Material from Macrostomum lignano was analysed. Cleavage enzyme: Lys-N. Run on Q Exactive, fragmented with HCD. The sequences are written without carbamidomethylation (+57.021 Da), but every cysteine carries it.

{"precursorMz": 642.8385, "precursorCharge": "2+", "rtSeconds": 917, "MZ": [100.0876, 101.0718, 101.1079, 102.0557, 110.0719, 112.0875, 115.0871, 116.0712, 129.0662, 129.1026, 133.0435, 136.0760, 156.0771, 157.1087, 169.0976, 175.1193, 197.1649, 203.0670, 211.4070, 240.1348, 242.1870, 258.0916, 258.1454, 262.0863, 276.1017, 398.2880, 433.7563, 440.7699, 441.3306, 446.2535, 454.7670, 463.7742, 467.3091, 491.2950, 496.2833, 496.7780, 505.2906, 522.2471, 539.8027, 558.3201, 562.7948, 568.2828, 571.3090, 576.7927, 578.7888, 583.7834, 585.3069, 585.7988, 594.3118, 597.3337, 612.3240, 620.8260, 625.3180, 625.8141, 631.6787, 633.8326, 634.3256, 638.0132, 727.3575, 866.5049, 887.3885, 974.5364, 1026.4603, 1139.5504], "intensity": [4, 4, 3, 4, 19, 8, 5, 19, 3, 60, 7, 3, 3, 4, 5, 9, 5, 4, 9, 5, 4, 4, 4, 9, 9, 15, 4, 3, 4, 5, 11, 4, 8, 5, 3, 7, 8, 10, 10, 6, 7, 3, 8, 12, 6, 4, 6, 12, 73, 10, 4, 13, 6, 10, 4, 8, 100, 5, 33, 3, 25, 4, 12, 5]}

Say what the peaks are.
101.1079 = a1 | 112.0875 = imm. R-NH3 | 116.0712 = y1 | 133.0435 = imm. C(cam) | 242.1870 = b2 | 258.0916 = y2-H2O | 262.0863 = internal TC | 276.1017 = y2 | 398.2880 = b3 | 446.2535 = b7-NH3²⁺ | 454.7670 = b7²⁺ | 496.2833 = b8-H2O²⁺ | 496.7780 = b8-NH3²⁺ | 505.2906 = b8²⁺ | 522.2471 = y8²⁺ | 558.3201 = b4 | 576.7927 = b9-NH3²⁺ | 578.7888 = y9²⁺ | 585.3069 = b9²⁺ | 633.8326 = precursor-H2O²⁺ | 634.3256 = precursor-NH3²⁺ | 727.3575 = y6 | 887.3885 = y7 | 1026.4603 = y8-NH3 | 1139.5504 = y9-NH3

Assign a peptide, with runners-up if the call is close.
KIRCPPRTCP, 99%

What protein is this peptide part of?
VWFA domain-containing protein (A0A1I8JFZ9), residues 810 to 819; it is shared, with other genes numbering 13.

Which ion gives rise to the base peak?
m/z 634.3256 is assigned as precursor-NH3²⁺, that is, the whole peptide after loss of ammonia.